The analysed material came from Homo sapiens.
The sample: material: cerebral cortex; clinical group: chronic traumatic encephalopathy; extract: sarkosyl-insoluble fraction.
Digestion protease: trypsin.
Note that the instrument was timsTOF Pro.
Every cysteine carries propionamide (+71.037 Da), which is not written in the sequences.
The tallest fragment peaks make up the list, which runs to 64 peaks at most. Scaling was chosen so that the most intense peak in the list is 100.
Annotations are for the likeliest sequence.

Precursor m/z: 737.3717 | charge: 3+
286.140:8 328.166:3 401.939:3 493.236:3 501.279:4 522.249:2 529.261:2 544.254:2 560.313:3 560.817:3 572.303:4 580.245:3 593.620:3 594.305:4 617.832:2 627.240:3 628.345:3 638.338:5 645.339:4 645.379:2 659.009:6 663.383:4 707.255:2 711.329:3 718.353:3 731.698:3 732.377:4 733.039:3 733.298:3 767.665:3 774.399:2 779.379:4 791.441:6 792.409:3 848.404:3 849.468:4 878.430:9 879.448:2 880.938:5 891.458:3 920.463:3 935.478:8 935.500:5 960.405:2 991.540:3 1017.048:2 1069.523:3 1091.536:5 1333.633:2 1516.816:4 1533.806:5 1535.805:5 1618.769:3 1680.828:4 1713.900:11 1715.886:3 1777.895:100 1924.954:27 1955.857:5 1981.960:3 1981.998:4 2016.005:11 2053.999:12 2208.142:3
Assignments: y4 at 501.279 | y5 +H at 638.338 | y8 +SPI at 935.500 | y10^2 +AL at 560.313 | y11^2 +D at 617.832 | y14 +ADL at 1533.806 | y15 +M[Oxidation] at 1680.828 | y16 +P at 1777.895 | y17 +F at 1924.954 | y18 +E at 2053.999 | b3 +GVE at 286.140 | y16-CH4SO at 1713.900 | y16-NH3^2 at 880.938 | precursor-NH3^3 at 731.698 | y10^2+i at 560.817
First choice: GVEFPM[Oxidation]ADLDALSPIHTPQR
Confidence in the match: confident
PTMs: oxidation on M6 | Theoretical neutral mass: 2209.0838 Da | Intensity explained: 53% | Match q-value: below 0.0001 | Precursor neutral mass: 2209.093 Da